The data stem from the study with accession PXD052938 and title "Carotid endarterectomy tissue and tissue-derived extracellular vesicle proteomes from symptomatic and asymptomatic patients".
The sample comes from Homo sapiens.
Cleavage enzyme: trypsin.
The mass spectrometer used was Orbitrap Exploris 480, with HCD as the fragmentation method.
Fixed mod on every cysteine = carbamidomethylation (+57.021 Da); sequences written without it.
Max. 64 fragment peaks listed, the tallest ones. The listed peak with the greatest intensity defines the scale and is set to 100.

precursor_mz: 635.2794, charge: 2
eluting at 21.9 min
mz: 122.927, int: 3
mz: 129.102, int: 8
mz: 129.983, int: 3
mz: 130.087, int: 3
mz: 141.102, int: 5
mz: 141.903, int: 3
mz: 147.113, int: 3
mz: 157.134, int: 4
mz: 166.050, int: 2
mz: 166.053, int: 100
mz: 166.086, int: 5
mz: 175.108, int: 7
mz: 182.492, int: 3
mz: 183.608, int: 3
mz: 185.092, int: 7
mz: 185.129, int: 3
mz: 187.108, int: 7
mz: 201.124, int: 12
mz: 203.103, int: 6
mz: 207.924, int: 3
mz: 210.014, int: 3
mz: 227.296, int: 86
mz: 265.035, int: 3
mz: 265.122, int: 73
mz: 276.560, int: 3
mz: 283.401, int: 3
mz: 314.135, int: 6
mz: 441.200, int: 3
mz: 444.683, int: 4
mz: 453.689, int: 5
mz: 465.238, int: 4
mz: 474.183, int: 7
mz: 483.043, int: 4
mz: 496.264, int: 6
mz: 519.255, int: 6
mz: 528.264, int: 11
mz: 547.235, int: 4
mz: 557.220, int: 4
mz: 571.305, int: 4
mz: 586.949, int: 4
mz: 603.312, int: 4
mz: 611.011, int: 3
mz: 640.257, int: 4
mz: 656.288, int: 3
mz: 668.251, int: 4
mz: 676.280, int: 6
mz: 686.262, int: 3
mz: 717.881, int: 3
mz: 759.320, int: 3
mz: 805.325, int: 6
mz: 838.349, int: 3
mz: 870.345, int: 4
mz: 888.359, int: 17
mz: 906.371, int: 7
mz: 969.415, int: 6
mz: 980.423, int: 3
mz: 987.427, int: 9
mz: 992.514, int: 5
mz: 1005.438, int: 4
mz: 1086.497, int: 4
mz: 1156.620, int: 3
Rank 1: TTESQEETVVM[+15.9949]
Probability correct: 0.99
Modifications: oxidation on M11; Elemental formula: C50H84N12O24S; Calculated monoisotopic mass: 1268.5442 Da; Precursor mass error: +0.0 ppm; Explained intensity: 52%; Bonds covered: 7 of 10; Peptide ends: one end was not made by the enzyme
What each peak is:
m/z 166.053: y1
m/z 265.122: y2
m/z 888.359: b8-H2O
m/z 201.124: y2-CH4SO
m/z 987.427: b9-H2O
m/z 185.092: b2-H2O
m/z 906.371: b8
m/z 175.108: a2
m/z 474.183: internal-ESQE
m/z 676.280: b6
m/z 314.135: b3-H2O
m/z 203.103: b2
m/z 805.325: b7
m/z 547.235: b5
m/z 1086.497: b10-H2O
m/z 1005.438: b9
m/z 465.238: y4